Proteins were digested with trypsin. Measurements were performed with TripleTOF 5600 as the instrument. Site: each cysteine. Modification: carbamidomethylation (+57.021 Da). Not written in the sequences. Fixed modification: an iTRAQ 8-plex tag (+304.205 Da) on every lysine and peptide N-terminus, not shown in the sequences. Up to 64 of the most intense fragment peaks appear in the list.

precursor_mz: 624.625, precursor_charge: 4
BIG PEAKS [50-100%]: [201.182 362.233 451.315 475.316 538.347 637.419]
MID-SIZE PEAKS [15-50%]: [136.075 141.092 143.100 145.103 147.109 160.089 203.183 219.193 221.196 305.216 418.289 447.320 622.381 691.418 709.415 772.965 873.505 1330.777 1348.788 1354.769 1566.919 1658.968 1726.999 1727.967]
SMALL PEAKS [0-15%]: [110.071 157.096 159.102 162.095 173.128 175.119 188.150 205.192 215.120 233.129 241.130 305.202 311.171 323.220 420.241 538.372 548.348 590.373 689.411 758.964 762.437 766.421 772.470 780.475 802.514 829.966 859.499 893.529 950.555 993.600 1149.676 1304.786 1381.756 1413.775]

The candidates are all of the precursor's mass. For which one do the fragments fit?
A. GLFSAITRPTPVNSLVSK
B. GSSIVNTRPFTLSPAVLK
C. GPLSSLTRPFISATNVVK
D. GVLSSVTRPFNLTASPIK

Candidate A, GLFSAITRPTPVNSLVSK.

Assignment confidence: confident, 99%
Peaks accounted for: y2 = 538.35, b1 = 362.23, y1 = 451.32, y3 = 637.42, b2 = 475.32, b13 = 1658.97, b10 = 1348.79, b14^2 = 873.51, a2 = 447.32, b3 = 622.38, b4-18 = 691.42, b12^2 = 772.97, b14-18 = 1727.97, b4 = 709.42, b10-18 = 1330.78, b13^2 = 829.97, b5-18 = 762.44, b6 = 893.53, PVN internal = 311.17